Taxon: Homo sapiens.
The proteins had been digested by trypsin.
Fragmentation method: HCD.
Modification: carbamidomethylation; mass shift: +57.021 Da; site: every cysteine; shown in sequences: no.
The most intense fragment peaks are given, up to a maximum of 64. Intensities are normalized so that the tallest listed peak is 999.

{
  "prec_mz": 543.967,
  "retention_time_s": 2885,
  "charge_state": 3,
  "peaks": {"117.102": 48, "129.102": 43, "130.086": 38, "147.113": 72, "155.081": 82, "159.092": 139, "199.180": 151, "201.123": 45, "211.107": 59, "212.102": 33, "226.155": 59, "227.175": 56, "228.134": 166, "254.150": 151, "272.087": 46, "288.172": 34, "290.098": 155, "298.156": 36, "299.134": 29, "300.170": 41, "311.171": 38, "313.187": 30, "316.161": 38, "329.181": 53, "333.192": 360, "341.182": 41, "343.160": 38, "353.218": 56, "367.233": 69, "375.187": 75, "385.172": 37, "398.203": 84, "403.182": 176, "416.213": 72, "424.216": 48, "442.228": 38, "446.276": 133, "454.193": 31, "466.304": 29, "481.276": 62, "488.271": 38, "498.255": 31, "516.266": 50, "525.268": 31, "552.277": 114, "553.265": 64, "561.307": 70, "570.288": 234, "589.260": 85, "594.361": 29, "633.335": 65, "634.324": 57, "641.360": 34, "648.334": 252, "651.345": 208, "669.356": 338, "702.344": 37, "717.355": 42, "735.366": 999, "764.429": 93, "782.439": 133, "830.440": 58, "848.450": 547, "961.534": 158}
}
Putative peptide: VQTSPGVLLSSDLWK
Posterior probability: 99%
Chemical formula: C74H120N18O23
Theoretical neutral mass: 1628.8774 Da
Explained intensity: 84%
Backbone bonds with an ion: 12 of 14
Protein: Calpain-13 (CAPN13, Q6MZZ7)
Position in protein: 580-594
Precursor neutral mass: 1628.879 Da
Peak annotations:
ion	m/z
y(1)-H2O+	129.10
y(1)-NH3+	130.09
y(1)+	147.11
internal-PG	155.08
Imm-W	159.09
internal-LL-CO	199.18
internal-LS	201.12
b(2)-NH3+	211.11
internal-LL	227.18
b(2)+	228.13
internal-PGV	254.15
internal-SSD-H2O	272.09
internal-SSD	290.10
internal-LW	300.17
b(3)-H2O+	311.17
b(3)+	329.18
y(2)+	333.19
internal-SPGV	341.18
internal-TSPG	343.16
internal-PGVL	367.23
b(4)-H2O+	398.20
internal-LSSD	403.18
b(4)+	416.21
y(3)+	446.28
b(6)-H2O+	552.28
b(6)-NH3+	553.27
y(4)+	561.31
b(6)+	570.29
a(7)+	641.36
y(5)+	648.33
b(7)-H2O+	651.35
b(7)+	669.36
y(6)-H2O+	717.36
y(6)+	735.37
b(8)-H2O+	764.43
b(8)+	782.44
y(7)-H2O+	830.44
y(7)+	848.45
y(8)+	961.53